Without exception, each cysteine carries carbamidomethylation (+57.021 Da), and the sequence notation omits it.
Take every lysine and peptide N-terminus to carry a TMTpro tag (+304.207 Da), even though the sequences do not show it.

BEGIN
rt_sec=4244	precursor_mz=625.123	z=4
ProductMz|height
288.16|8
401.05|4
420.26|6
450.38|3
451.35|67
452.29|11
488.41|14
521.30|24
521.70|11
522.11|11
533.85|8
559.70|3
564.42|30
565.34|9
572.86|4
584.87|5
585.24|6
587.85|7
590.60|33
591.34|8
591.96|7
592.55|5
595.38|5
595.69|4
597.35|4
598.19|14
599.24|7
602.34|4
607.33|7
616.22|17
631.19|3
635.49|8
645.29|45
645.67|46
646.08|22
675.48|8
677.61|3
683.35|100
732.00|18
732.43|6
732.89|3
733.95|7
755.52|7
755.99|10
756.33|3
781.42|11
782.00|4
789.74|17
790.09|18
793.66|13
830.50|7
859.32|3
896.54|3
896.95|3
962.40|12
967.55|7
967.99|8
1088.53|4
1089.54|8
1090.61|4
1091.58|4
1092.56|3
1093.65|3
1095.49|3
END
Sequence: TEVKDPALVDDAALK
Chance of being right: 0.99
Modified residues: only the fixed ones
Formula: C93[13C]21H192N20[15N]6O34
Theoretical neutral mass: 2496.4621 Da
Matched intensity: 26%
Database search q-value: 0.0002
From protein: Phosphotransferase system IIB component (KY5_3042c, A0A291Q8D2)
Species: Streptomyces formicae
Observed mass: 2496.463 Da
Order taken from the database: T1-K4, D5-A7
Peak labels: 451.35 is y1 | 452.29 is y1 iso1 | 533.85 is b4++ | 564.42 is y2 | 565.34 is y2 iso1 | 616.22 is b3-H2O or y12-H2O+++ | 635.49 is y3 | 675.48 is b7++ | 732.00 is b8++ | 781.42 is b9++ | 896.54 is b11++ | 967.99 is b13++

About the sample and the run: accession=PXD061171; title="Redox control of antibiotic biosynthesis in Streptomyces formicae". The specimen is from Streptomyces formicae. The protease here was trypsin. Acquisition details: instrument Orbitrap Eclipse, fragmentation CID. Fragments were measured at unit resolution, so match them within 0.5 m/z.